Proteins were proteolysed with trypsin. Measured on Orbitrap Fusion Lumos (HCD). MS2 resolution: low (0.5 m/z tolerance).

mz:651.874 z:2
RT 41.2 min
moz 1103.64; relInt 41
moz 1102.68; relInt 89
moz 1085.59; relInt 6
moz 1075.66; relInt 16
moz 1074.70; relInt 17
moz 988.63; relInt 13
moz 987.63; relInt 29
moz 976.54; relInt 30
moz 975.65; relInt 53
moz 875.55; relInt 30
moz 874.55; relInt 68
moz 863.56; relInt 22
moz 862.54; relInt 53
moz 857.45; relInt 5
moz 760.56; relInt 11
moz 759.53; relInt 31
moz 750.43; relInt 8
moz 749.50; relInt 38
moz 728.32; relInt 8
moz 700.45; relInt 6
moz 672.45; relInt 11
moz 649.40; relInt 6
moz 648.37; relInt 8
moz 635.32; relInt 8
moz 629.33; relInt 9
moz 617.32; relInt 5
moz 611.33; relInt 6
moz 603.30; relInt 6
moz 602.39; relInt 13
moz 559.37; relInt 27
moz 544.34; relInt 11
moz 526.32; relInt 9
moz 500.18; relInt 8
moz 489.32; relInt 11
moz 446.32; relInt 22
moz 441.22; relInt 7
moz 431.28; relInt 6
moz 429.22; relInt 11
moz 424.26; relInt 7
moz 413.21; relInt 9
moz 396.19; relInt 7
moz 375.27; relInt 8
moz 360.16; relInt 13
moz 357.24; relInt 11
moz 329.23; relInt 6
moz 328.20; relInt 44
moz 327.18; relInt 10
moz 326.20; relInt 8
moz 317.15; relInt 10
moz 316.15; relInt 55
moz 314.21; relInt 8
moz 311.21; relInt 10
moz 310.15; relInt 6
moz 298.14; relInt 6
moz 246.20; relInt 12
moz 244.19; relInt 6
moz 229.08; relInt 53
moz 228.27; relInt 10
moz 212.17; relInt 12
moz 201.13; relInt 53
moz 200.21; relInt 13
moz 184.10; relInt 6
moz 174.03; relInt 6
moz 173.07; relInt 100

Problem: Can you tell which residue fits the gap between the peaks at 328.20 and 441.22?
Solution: The separation is 113.02, consistent with leucine or isoleucine (L/I) at residue mass 113.08.

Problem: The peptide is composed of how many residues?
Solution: Length: 11 residues.

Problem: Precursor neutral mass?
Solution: A neutral mass of 1301.733 Da follows from (m/z − 1.00728) × 2.

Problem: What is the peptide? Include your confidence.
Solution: NNVLLFLENVK
Estimated probability: 0.99

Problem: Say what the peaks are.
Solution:
246.20,y2 +VK
360.16,y3 +N
489.32,y4 +E
602.39,y5 +L
749.50,y6 +F
375.27,y6 2+
862.54,y7 +L
975.65,y8 +L
1074.70,y9 +V
229.08,b2 +NN
328.20,b3 +V
441.22,b4 +L
228.27,y2-H2O
212.17,b2-NH3
310.15,b3-H2O
311.21,b3-NH3
424.26,b4-NH3
201.13,a2
413.21,a4
526.32,a5
603.30,y5 isotope
750.43,y6 isotope
863.56,y7 isotope
976.54,y8 isotope

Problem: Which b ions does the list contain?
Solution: b2, b3 and b4.

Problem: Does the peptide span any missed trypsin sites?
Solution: The peptide contains none.